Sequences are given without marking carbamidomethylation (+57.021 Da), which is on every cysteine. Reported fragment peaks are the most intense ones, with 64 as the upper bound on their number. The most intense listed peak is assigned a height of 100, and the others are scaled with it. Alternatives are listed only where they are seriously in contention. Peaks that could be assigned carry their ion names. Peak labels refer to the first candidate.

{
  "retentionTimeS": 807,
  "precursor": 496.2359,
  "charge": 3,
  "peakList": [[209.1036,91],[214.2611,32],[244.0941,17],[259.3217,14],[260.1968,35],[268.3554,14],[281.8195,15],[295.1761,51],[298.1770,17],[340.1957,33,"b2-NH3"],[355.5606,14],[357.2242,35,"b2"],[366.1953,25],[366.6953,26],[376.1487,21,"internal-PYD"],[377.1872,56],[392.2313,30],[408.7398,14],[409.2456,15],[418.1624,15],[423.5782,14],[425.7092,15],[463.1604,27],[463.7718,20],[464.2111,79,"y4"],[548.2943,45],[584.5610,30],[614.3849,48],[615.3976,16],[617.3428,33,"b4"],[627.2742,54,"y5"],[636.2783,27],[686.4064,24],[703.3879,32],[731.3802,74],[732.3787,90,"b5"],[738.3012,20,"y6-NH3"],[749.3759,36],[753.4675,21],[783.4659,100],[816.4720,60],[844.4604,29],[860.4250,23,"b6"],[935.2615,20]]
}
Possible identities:
1. K[+72.0211]RPYDQYSSDR, probability 0.90
Modified residues: lactylation on K1; Cleavages seen: 5 of 10; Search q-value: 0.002; Source protein: Chromodomain-helicase-DNA-binding protein 2 (CHD2, O14647); Residues: 1697-1707; Organism: Homo sapiens

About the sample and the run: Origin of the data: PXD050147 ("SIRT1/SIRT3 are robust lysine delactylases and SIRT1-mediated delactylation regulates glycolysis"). The material is from Homo sapiens. Experimental condition: strain: HepG2; material: cells; health: hepatoblastoma; genotype: SIRT1 knockout; extract: lysine lactylation peptide enrichment (pan anti-Kla). The proteins were cleaved with trypsin. MS instrument: Q Exactive HF | fragmentation: HCD.